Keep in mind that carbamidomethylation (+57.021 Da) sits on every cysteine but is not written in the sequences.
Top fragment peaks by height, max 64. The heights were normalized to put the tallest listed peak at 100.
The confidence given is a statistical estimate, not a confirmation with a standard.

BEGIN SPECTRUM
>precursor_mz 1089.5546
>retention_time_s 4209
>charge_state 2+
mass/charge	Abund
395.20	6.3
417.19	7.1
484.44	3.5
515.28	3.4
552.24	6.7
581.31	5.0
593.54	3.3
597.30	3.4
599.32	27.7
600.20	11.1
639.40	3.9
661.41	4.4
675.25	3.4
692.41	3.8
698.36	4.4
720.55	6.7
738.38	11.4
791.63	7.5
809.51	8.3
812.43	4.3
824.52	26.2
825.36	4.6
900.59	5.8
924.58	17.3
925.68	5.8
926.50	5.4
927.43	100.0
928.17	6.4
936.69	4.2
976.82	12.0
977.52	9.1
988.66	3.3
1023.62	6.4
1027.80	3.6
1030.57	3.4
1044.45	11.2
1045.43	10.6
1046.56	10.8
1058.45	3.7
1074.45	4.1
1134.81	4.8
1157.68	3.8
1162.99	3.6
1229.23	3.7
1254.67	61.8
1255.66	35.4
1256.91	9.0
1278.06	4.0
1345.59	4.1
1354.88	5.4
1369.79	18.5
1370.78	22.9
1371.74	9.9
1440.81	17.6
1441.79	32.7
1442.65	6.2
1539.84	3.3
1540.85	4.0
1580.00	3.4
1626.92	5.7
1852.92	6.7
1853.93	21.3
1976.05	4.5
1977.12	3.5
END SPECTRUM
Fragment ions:
y4 417.19
y5-NH3 515.28
b5 552.24
b6 639.40
y6 661.41
b7-H2O 720.55
b7 738.38
b8-H2O 791.63
b8 809.51
y7 824.52
y7 M+1 825.36
b9 924.58
b9 M+1 925.68
y17++ 927.43
y18++ 976.82
y9 1044.45
b11 1134.81
y10 1157.68
y11 1254.67
y11 M+1 1255.66
b13 1354.88
y12 1369.79
y13 1440.81
y14 1539.84
y15 1626.92
y17 1852.92
Likeliest peptide: IIVPESVADPLGYYEN(+0.98)NVGK, 80%; alternatively IIVPESVADPLGYYENN(+0.98)VGK, 20%

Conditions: The analysed material came from Cutibacterium granulosum DSM 20700. Digestion protease: trypsin. These are CID spectra acquired on Orbitrap Fusion Lumos. Fragment m/z values are accurate only to about 0.5.